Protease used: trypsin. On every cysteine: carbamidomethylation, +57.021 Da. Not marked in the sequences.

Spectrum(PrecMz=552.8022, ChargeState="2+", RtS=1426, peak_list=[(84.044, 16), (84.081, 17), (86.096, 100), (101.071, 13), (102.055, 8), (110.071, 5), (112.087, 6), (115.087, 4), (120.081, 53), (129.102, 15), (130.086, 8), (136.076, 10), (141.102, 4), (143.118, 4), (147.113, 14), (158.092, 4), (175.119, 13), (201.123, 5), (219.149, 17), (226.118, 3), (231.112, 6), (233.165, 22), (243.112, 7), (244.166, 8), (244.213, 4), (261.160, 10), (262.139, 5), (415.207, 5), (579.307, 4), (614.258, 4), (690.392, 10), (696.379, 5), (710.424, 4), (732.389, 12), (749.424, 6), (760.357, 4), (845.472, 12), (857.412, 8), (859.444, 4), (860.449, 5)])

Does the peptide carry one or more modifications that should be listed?
Yes. Present: cyclisation to pyroglutamate on the N-terminus.

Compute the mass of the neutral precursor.
1103.590 Da, i.e. (m/z − 1.00728) × 2.

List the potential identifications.
1. [Gln->pyro-Glu]-QFRPAIYAR (99%)

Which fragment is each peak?
84.044	a1
86.096	imm L/I
101.071	imm Q
112.087	imm R-NH3
120.081	imm F
136.076	imm Y
158.092	y1-NH3
175.119	y1
231.112	a2
415.207	b3
690.392	y6
696.379	b6
859.444	b7
860.449	b7 isotope